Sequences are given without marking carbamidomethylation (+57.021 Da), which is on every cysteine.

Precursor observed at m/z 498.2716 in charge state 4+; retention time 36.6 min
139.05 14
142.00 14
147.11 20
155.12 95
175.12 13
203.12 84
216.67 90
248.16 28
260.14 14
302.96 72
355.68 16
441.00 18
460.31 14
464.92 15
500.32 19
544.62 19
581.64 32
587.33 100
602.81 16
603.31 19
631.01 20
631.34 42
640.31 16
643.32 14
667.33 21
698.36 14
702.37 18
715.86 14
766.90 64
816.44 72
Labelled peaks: b5+ 587.33, a2+ 203.12, y15++ 816.44, y14++ 766.90, y17+++ iso1 631.34, b16+++ 581.64, y2+ 248.16, y1+ 147.11, y17+++ 631.01, y15+++ 544.62, y13++ 702.37, y4+ 460.31, internal MK 260.14
Candidate sequences:
1. VMKVEDREGPSSSKLVTK - 0.90
Modified residues: none | Formula: C84H148N24O29S | Theoretical neutral mass: 1989.0565 Da | Backbone bonds with an ion: 7 of 17 | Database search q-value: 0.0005 | Taxon: Homo sapiens

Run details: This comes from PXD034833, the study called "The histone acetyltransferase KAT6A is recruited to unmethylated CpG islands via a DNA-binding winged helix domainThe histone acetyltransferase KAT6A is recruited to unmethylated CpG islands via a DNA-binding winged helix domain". Material from Homo sapiens was analysed. Sample details: strain: HEK293; material: cells; extract: FLAG immunoprecipitation. Enzyme used for proteolysis: trypsin. Acquisition: HCD on Q Exactive HF.